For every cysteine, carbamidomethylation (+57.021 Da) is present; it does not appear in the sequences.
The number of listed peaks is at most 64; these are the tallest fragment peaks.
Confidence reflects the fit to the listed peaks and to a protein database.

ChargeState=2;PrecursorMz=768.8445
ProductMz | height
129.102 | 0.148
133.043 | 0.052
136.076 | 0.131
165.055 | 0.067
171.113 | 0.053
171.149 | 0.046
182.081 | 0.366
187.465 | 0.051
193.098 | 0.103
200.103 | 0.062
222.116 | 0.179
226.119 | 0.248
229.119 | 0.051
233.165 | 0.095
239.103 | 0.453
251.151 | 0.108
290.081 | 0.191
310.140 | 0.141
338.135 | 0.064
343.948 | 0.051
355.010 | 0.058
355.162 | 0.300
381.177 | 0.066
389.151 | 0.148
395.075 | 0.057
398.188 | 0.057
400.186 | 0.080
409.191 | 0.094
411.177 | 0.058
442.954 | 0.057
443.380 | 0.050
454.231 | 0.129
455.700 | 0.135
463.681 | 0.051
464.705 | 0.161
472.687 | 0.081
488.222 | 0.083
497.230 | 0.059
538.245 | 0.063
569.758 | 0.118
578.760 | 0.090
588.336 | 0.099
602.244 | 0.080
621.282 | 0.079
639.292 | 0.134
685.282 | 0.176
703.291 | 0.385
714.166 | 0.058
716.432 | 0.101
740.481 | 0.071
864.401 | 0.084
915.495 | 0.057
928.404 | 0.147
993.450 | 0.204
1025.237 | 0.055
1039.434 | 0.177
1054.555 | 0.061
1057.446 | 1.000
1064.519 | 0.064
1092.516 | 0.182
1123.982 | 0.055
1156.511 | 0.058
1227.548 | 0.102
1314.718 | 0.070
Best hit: IHM[Oxidation]GM[Oxidation]TPQEVAAGY
P(correct): 99%
Mods: oxidation on M3 and oxidation on M5; Calculated monoisotopic mass: 1535.6749 Da; Precursor error: -0.3 ppm; Matched intensity: 67%; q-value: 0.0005; Source protein: T-complex protein 1 subunit theta (cct-8, Q9N358); Protein's organism: Caenorhabditis elegans; Observed mass: 1535.674 Da
Fragment matches:
182.081 → y1
239.103 → y2
310.140 → y3
381.177 → y4
251.151 → b2
398.188 → b3
602.244 → b5
703.291 → b6
928.404 → b8
464.705 → b8(2+)
1057.446 → b9
1156.511 → b10
578.760 → b10(2+)
1227.548 → b11
538.245 → b5-CH4SO
639.292 → b6-CH4SO
685.282 → b6-H2O
864.401 → b8-CH4SO
455.700 → b8-H2O(2+)
993.450 → b9-CH4SO
1039.434 → b9-H2O
1092.516 → b10-CH4SO
569.758 → b10-H2O(2+)
171.113 → int. VA
200.103 → int. AAG
226.119 → int. PQ
229.119 → int. EV
355.162 → int. PQE
454.231 → int. PQEV
136.076 → imm Y

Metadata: The sample under study is from Caenorhabditis elegans. Sample details: strain: syp-4::ha(ie29); gfp::cosa-1(meIs8); genotype: HA-tagged SYP-4, GFP-tagged COSA-1; material: meiotic nuclei from germline; time: young adult (48 hours after L1); medium: peptone-enriched nematode growth medium with E. coli OP50; treatment: bait: anti-HA antibody (SYP-4::HA); extract: anti-HA immunoprecipitation, in-gel digestion. Cleaved with chymotrypsin.